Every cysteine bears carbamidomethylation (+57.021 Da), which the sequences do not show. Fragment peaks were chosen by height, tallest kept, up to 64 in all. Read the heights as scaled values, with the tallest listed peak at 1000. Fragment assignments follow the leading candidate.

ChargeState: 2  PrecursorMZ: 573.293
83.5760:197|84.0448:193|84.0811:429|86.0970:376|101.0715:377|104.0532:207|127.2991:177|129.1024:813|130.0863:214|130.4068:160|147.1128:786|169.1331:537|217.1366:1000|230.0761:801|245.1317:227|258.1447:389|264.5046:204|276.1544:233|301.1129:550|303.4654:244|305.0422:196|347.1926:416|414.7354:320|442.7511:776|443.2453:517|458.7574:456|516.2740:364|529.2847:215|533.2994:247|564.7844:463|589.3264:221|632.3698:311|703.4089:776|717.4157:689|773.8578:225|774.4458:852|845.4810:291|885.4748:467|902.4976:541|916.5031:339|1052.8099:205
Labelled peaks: 84.0448 imm. E-H2O | 84.0811 imm. K-NH3 | 86.0970 imm. L/I | 101.0715 imm. Q | 129.1024 y1-H2O | 130.0863 y1-NH3 | 147.1128 y1 | 230.0761 b2 | 258.1447 y2-H2O | 276.1544 y2 | 301.1129 b3 | 347.1926 y3 | 443.2453 y4-NH3 | 458.7574 y8++ | 516.2740 y9++ | 564.7844 parent-NH3++ | 589.3264 y5 | 717.4157 y6 | 845.4810 y7 | 916.5031 y8
Candidate sequences:
1. NDAQKELAEK: 99%
PTMs: none
Chemical formula: C47H80N14O19
Theoretical neutral mass: 1144.5724 Da
Explained intensity: 52%
Backbone bonds with an ion: 8 of 9
Species: Bacillus atrophaeus
Precursor neutral mass: 1144.571 Da

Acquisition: Derived from Bacillus atrophaeus ATCC 9372. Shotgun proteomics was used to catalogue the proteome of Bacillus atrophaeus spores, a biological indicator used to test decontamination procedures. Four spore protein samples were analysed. Sample conditions: strain: ATCC 9372; material: spores; extract: SDS-PAGE single band, trypsin digest. Protease: trypsin. Tandem mass spectra were obtained on Q Exactive HF.